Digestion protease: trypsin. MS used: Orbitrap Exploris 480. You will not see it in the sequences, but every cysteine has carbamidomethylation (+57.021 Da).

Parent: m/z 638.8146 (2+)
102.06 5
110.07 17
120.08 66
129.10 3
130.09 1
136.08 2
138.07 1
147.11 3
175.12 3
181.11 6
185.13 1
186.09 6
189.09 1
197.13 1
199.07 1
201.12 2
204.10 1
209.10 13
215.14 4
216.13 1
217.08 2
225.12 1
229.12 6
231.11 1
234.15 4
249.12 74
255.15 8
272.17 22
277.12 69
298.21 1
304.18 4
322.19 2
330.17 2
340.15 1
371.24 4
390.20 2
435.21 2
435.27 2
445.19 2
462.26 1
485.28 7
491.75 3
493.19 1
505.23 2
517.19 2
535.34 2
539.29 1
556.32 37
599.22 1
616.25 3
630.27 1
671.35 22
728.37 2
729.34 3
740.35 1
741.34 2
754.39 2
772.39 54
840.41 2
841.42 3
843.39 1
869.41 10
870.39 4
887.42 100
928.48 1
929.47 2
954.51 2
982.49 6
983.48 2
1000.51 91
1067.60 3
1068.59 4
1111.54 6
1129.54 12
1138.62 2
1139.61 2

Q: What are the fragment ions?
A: {"175.12": "y1 +R", "272.17": "y2 +P", "371.24": "y3 +V", "485.28": "y4 +N", "556.32": "y5 +A", "671.35": "y6 +D", "772.39": "y7 +T", "887.42": "y8 +D", "1000.51": "y9 +I", "1129.54": "y10 +E", "277.12": "b2 +FE", "390.20": "b3 +I", "505.23": "b4 +D", "255.15": "y2-17", "539.29": "y5-17", "754.39": "y7-18", "869.41": "y8-18", "870.39": "y8-17", "435.21": "y8-18^2", "982.49": "y9-18", "983.48": "y9-17", "491.75": "y9-18^2", "1111.54": "y10-18", "249.12": "a2", "189.09": "int(DT-28)", "197.13": "int(VP)", "199.07": "int(DT-18)", "201.12": "int(ID-28)", "217.08": "int(DT)", "229.12": "int(ID)", "330.17": "int(IDT)", "445.19": "int(IDTD)", "102.06": "imm(E)", "120.08": "imm(F)"}

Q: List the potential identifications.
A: {"FEIDTDANVPR": "99%"}
Likely co-fragmented peptide: HALIVYDDLSK [z=2] - y1 147.11, b2 209.10, y2 234.15, b3 322.19, b4 435.27, y4 462.26, y6 740.35